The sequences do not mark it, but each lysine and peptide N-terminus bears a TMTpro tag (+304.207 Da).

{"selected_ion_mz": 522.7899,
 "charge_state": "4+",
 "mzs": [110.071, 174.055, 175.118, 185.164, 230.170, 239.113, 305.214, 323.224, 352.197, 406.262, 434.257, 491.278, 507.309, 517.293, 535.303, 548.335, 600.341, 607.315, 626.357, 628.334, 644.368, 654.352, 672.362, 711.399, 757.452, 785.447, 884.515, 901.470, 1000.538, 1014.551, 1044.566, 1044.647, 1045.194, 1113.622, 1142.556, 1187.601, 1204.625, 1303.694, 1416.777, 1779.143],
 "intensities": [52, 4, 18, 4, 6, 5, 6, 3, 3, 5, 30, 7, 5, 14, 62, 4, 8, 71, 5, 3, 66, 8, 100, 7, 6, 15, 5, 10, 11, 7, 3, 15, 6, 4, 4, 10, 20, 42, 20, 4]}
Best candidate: ETHIVW[Trp->Kynurenin]YKDER
Estimated confidence: 90%
Modified residues: oxidation to kynurenine on W6 | Precursor error: +0.4 ppm | Share of listed intensity explained: 77% | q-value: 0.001 | From protein: Myomesin-1 (Myom1, Q62234) | Order taken from the database: Y7-E10
Interpreted peaks:
m/z 175.118: y1
m/z 1014.551: y5
m/z 1204.625: y6
m/z 1303.694: y7
m/z 1416.777: y8
m/z 434.257: b1
m/z 535.303: b2
m/z 672.362: b3
m/z 785.447: b4
m/z 884.515: b5
m/z 1187.601: y6-17
m/z 517.293: b2-18
m/z 654.352: b3-18
m/z 406.262: a1
m/z 507.309: a2
m/z 644.368: a3
m/z 757.452: a4
m/z 1044.566: precursor^2+
m/z 239.113: internal-TH
m/z 352.197: internal-THI
m/z 548.335: internal-KD
m/z 711.399: internal-YKD
m/z 901.470: internal-W[Trp->Kynurenin]YKD
m/z 110.071: immonium H
m/z 305.214: tag ion

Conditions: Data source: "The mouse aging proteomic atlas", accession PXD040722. The origin of the sample is Mus musculus. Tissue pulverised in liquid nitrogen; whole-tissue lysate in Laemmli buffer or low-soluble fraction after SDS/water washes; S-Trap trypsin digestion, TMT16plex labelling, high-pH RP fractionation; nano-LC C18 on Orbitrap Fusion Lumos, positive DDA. The sample: strain: C57BL/6J; genotype: wild type; mixed in run: ages 6, 15, 24 and 30 months. The protease used was trypsin. Instrument = Orbitrap Fusion Lumos.